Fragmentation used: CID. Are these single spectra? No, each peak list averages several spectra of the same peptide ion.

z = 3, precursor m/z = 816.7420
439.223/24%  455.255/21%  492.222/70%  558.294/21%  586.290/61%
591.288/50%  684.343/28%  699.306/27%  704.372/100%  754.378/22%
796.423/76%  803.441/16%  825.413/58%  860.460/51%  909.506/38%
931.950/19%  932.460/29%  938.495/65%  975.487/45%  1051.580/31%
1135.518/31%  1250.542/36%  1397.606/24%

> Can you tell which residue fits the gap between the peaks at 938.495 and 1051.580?
gap=113.085; residue=leucine or isoleucine (L/I); residue mass=113.084

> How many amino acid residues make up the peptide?
A total of 24 residues.

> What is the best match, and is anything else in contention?
AAPAGAFPAALLFDC(+57.02)DGVLVDTEK, confident, 99%

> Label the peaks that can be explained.
b6 = 439.223, y4 = 492.222, a7 = 558.294, b7 = 586.290, y5 = 591.288, y12^2+ = 699.306, y6 = 704.372, b9 = 754.378, y7 = 803.441, b10 = 825.413, y8 = 860.460, y17^2+ = 931.950, y17^2+ M+1 = 932.460, b11 = 938.495, y9 = 975.487, b12 = 1051.580, y10 = 1135.518, y11 = 1250.542, y12 = 1397.606